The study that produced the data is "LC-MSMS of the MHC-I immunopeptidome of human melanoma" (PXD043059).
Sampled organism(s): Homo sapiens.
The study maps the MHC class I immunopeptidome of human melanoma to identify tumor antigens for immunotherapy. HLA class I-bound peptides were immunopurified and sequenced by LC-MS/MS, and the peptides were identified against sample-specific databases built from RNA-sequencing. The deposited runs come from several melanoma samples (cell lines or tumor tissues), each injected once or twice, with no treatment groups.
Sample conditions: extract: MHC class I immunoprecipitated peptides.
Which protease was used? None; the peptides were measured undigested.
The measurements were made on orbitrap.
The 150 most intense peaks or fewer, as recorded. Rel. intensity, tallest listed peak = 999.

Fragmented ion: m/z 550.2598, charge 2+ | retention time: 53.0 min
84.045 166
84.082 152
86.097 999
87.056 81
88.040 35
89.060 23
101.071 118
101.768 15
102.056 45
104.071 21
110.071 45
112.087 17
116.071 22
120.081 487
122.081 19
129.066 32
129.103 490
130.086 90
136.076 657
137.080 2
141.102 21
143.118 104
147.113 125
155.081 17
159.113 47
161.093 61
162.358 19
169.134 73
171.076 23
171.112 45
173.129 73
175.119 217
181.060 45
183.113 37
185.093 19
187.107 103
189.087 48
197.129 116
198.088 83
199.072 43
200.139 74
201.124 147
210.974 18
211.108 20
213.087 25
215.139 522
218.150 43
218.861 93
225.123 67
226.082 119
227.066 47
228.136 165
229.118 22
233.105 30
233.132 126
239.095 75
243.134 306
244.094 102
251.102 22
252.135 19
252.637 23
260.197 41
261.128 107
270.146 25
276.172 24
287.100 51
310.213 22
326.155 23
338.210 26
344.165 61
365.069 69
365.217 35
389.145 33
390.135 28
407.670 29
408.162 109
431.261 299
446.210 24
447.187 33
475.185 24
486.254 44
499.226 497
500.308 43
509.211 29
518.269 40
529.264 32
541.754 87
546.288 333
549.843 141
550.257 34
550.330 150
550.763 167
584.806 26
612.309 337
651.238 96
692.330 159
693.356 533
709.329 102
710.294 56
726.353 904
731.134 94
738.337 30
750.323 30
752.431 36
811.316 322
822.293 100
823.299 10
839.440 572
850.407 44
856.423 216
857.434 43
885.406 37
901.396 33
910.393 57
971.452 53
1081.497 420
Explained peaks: 86.097 immonium L/I; 136.076 immonium Y; 693.356 y6; 129.103 y1-H2O; 120.081 immonium F; 546.288 y5; 431.261 y4; 856.423 y7; 84.045 immonium Q-NH3; 84.082 immonium K-NH3; 147.113 y1; 226.082 b2-H2O; 101.071 a1; 244.094 b2; 651.238 b5-H2O; 130.086 y1-NH3; 87.056 immonium N; 971.452 y8; 287.100 int DGN; 227.066 b2-NH3; 260.197 y2; 88.040 immonium D; 550.257 precursor++; 389.145 b3-H2O; 529.264 y5-NH3; 390.135 b3-NH3; 137.080 immonium Y isotope
Call: QDYFDGNLK (prob. 99%)
Formula: C49H70N12O17; Precursor error: +6.2 ppm; Matched intensity: 39%; Cleavages seen: 7 of 8; From protein: Protein disulfide-isomerase A3 (PDIA3, P30101); Order not shown by the fragments: G6-N7